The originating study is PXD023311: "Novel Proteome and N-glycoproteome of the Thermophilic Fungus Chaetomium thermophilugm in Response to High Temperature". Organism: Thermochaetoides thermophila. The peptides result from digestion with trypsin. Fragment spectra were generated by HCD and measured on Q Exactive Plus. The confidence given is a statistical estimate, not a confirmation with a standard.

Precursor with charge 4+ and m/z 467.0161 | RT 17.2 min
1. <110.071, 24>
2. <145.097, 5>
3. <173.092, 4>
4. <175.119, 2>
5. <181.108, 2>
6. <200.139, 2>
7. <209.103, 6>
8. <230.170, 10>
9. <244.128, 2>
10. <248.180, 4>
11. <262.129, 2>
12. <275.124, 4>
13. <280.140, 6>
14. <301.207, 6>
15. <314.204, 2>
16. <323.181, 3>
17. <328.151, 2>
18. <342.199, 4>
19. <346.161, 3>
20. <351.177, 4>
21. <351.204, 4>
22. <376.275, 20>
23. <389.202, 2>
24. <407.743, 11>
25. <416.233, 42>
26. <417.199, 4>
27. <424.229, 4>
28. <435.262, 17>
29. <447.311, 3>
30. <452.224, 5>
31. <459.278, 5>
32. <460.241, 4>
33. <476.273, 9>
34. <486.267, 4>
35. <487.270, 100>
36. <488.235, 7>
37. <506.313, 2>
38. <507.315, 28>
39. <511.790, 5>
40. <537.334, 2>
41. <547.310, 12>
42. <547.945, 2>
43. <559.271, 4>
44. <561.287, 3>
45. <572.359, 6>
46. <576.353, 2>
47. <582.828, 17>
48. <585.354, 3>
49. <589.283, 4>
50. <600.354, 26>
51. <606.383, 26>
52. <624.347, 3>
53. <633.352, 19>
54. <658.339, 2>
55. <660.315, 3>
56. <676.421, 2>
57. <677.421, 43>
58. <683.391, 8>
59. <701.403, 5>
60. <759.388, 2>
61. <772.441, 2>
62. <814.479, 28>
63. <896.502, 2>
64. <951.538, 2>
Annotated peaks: 376.275 y1 +K[TMT6plex]; 507.315 y2 +M; 606.383 y3 +V; 677.421 y4 +A; 814.479 y5 +H; 407.743 y5++; 951.538 y6 +H; 476.273 y6++; 511.790 y7++ +A; 547.310 y8++ +A; 582.828 y9++ +A; 633.352 y10++ +T; 301.207 b1 +[TMT6plex]-A; 416.233 b2 +N[Deamidated]; 487.270 b3 +A; 600.354 b4 +I; 701.403 b5 +T; 772.441 b6 +A; 624.347 y10-H2O++; 683.391 b5-H2O; 896.502 b8-H2O; 459.278 a3; 572.359 a4; 145.097 int TA-CO; 173.092 int TA; 181.108 int AH-CO; 209.103 int AH; 244.128 int TAA; 275.124 int HH; 280.140 int AAH; 346.161 int AHH; 351.177 int AAAH; 417.199 int AAHH; 110.071 imm H; 230.170 intact tag
Assignment: [TMT6plex]-AN[Deamidated]AITAAAHHAVMK[TMT6plex] (very strong)
Modifications: a TMT 6/10/11-plex tag on the N-terminus, deamidation on N2 and a TMT 6/10/11-plex tag on K14; Calculated mass: 1864.0395 Da; Mass error: -2.2 ppm; Intensity explained: 83%; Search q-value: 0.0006; Source protein: Xaa-Pro aminopeptidase (CTHT_0021370, G0S3I4)